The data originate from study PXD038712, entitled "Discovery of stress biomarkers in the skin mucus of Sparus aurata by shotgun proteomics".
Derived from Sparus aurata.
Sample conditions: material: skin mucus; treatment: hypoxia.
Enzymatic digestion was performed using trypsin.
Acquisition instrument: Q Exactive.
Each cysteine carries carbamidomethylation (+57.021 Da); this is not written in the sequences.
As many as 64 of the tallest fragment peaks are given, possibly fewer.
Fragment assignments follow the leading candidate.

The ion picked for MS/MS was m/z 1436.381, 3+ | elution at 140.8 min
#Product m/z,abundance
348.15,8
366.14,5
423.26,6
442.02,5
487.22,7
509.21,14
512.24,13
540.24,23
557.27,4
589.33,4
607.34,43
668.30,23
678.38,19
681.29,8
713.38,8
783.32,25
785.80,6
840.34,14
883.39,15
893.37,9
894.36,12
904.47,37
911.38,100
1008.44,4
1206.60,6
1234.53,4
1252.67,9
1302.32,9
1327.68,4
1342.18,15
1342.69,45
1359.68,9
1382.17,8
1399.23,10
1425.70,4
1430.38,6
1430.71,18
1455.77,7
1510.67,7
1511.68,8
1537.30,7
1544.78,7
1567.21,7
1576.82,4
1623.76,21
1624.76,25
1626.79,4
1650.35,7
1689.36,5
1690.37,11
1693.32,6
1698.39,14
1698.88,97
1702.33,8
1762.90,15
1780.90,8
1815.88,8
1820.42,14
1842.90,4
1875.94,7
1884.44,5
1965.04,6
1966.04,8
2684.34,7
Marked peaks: no assignments
Interpretation: no reliable match
Observed mass: 4306.121 Da